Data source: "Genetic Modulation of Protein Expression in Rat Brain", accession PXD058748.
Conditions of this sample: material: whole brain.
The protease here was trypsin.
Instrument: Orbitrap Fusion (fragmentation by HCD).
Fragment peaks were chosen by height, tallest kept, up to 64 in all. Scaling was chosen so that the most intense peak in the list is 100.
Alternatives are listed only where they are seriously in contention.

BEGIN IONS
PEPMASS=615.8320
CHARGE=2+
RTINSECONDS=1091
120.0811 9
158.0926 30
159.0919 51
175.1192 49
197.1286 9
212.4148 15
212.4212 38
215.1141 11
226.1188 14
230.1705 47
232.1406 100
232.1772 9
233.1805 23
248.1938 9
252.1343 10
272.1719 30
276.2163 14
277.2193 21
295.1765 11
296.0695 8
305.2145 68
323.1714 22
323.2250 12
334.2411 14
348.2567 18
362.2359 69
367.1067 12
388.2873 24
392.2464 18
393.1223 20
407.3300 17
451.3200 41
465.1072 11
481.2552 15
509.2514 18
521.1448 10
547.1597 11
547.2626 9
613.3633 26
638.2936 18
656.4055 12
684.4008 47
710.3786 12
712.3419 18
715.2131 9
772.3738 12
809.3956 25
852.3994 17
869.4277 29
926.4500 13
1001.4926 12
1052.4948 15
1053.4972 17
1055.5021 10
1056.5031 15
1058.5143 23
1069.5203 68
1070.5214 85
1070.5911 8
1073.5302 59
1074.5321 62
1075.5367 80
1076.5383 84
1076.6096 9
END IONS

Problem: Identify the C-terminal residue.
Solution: That is arginine (R).

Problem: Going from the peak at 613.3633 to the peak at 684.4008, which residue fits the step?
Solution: A residue mass of 71.0371, that of alanine (A), matches the observed gap of 71.0375.

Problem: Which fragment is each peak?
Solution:
mz,ion
175.1192,y1
232.1406,y2
547.2626,y4
772.3738,y7
869.4277,y8
362.2359,b1
613.3633,b4
684.4008,b5
158.0926,y1-NH3
215.1141,y2-NH3
852.3994,y8-NH3
334.2411,a1
656.4055,a5
226.1188,PGA internal
252.1343,PPG internal
323.1714,PPGA internal
509.2514,PPGAW internal
638.2936,PPGAWE internal
159.0919,immonium W
305.2145,intact tag

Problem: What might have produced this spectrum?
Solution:
1. (+304.21)-GPPGAWEGR | 99%

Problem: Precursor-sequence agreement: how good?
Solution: A theoretical m/z of 615.8312 puts the error at +1.4 ppm.